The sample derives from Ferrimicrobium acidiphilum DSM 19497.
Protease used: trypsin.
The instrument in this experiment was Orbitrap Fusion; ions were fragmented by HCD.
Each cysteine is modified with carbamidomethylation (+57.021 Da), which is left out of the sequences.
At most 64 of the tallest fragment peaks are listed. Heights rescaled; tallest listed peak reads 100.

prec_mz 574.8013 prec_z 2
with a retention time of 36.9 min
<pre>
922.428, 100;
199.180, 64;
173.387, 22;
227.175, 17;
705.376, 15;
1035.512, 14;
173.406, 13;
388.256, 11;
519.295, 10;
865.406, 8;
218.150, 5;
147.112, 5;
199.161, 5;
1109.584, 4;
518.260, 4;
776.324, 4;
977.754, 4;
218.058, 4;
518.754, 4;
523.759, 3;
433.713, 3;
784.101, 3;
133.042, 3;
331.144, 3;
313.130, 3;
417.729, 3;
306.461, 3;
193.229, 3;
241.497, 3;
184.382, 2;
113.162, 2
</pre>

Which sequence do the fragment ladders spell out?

The precursor ion (m/z 574.8013, charge 2+) has a neutral mass of 1147.588 Da.

y series | from C-terminus | start H2O + H+ (19.018):
y1 147.112: +128.094 = K
y2 218.150: +71.038 = A
y4 388.256: +170.106 = possibly A + V, or G + L/I (order not shown)
y5 519.295: +131.039 = M
y6 705.376: +186.081 = W
y7 865.406: +160.030 = C(+57.02)
y8 922.428: +57.022 = G
y9 1035.512: +113.084 = L/I
MH+ minus the last y ion: 113.08 = L/I

Together the steps give LLGCWM(170.106 Da)AK, with each open stretch written as its mass. Mass does not tell L from I, so L stands for either.

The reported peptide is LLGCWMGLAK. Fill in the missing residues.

170.106 Da is GL, whose residues add up to 170.106.
Calculated mass 1147.588 Da; observed 1147.588 Da.

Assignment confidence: very high
Ions assigned:
ion	m/z
Imm-C(cam)	133.042
y1	147.112
a2	199.180
internal GC	218.058
y2	218.150
b2	227.175
internal LGC	331.144
y4	388.256
y9(2+)	518.260
y5	519.295
y6	705.376
y7	865.406
y8	922.428
y9	1035.512